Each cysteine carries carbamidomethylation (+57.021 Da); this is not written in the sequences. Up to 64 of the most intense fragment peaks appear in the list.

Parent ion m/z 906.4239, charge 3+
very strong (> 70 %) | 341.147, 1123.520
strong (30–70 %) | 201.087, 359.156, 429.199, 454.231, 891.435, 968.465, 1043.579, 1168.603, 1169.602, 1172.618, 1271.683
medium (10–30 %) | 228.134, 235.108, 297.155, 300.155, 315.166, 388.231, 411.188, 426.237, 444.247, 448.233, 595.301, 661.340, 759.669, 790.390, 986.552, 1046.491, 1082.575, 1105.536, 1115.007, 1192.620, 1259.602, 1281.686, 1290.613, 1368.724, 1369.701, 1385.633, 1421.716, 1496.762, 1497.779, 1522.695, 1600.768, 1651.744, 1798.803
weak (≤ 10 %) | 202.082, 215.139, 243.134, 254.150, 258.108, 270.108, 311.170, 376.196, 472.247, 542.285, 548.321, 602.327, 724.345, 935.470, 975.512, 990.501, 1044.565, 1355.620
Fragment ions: {"b_2": 201.087, "int(TI)": 215.139, "int(IGG)": 228.134, "b_3": 258.108, "int(PGGV)": 311.170, "b_4-H2O": 341.147, "b_4": 359.156, "y_4": 388.231, "a_5": 444.247, "int(PGGVH)": 448.233, "b_5-H2O": 454.231, "b_5": 472.247, "int(PGGVHF)": 595.301, "y_6": 661.340, "y_7": 790.390, "y_8": 891.435, "y_9": 990.501, "y_19^2": 1046.491, "y_10": 1105.536, "y_21-NH3^2": 1115.007, "y_21^2": 1123.520, "y_12": 1290.613, "y_14": 1522.695, "y_15": 1651.744, "y_16": 1798.803}
Likeliest peptide: AEGTIPGGVHFEMTGQDVTECIGGVR (confidence 99%)
Molecular formula: C114H181N33O40S2
Theoretical neutral mass: 2716.2585 Da
Error: -3.2 ppm
Cleavages seen: 15 of 25
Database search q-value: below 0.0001
From protein: Phospho-2-dehydro-3-deoxyheptonate aldolase (Pden_3934, A1B906)
Neutral mass: 2716.250 Da
Order not shown by the fragments: A1-E2, P6-G7, G8-H10, M13-T14, G15-Q16, C21-I22, G23-R26

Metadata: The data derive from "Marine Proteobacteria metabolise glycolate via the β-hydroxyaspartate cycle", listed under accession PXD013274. Derived from Paracoccus denitrificans PD1222. Experimental condition: strain: PD1222; material: cells; time: mid-exponential phase; extract: SDS lysate, tryptic peptides (SP3). Proteins were digested with trypsin. The experiment used Q Exactive as its mass spectrometer.